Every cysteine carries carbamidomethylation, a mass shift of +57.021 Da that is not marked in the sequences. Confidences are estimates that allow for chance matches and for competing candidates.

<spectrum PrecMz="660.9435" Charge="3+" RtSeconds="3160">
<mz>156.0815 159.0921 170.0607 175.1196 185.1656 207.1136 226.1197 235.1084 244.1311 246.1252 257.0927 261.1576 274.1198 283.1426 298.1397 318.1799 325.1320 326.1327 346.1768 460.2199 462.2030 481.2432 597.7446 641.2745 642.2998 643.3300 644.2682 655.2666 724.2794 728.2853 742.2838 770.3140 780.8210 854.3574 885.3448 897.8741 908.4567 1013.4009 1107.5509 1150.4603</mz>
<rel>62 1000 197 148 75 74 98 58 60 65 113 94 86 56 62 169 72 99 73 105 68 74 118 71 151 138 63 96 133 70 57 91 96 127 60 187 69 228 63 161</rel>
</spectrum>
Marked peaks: 159.09 = immonium W; 207.11 = internal-SF-CO; 235.11 = internal-SF; 244.13 = y2-NH3; 246.13 = a2; 261.16 = y2; 274.12 = b2; 318.18 = y3; 481.24 = y4; 641.27 = y5; 644.27 = y11(2+); 655.27 = precursor-NH3(3+); 724.28 = y12(2+); 770.31 = y6; 780.82 = y13(2+); 854.36 = y14(2+); 885.34 = y7; 897.87 = y15(2+); 1013.40 = y9; 1150.46 = y10
Peptide call: WSFICHHGADECYGNK
Match probability: 99%
Modified residues: only the fixed ones | Theoretical neutral mass: 1979.8043 Da | Error: +2.2 ppm | Backbone bonds with an ion: 13 of 15 | Species: Bombyx mori | Observed mass: 1979.809 Da | Order not shown by the fragments: G8-A9, N15-K16

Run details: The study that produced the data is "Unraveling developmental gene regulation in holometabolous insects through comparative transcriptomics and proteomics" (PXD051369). Organism of origin: Bombyx mori. Digestion was done with trypsin. Mass spectrometer: Orbitrap Exploris 480. Fragmentation method: HCD.